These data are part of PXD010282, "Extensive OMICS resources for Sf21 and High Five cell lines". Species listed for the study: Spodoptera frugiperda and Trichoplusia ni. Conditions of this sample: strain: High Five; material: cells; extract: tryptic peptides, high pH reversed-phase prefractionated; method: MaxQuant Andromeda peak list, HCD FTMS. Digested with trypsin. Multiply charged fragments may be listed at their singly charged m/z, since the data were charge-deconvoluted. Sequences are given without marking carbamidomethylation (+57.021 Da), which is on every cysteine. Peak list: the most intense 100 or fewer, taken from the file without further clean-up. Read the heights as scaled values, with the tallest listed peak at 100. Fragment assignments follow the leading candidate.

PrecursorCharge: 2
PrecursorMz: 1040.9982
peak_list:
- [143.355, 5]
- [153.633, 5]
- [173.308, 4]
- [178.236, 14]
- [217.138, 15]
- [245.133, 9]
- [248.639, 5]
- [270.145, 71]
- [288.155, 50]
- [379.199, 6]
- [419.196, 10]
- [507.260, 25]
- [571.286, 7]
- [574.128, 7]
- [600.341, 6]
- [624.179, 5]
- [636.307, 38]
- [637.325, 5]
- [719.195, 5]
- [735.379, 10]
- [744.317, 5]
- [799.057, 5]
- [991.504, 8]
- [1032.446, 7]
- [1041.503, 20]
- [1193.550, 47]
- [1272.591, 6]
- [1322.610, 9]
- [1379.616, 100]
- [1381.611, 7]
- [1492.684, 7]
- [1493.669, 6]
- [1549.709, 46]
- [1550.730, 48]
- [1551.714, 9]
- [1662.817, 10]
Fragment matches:
- 379.199: y3
- 507.260: y4
- 636.307: y5
- 735.379: y6
- 991.504: y8
- 1193.550: y10
- 1322.610: y11
- 1379.616: y12
- 1492.684: y13
- 1549.709: y14
- 1662.817: y15
- 288.155: b3
- 419.196: b4
- 270.145: b3-H2O
- 571.286: b6-H2O
- 217.138: internal-IM-CO
- 245.133: internal-IM
Sequences that fit:
  SSIMLGLGESDQQVEQTMK	firm, 99%
Molecular formula: C85H145N23O33S2
Calculated monoisotopic mass: 2079.9817 Da
Matched intensity: 73%
Bonds covered: 12 of 18
Protein match: Lipoyl synthase, mitochondrial (LOC113507308, A0A7E5WYM7)
Location: 270-288
Species: Trichoplusia ni
Precursor neutral mass: 2079.982 Da
Order not fixed by the main ion series: S1-I3, S10-D11, T17-K19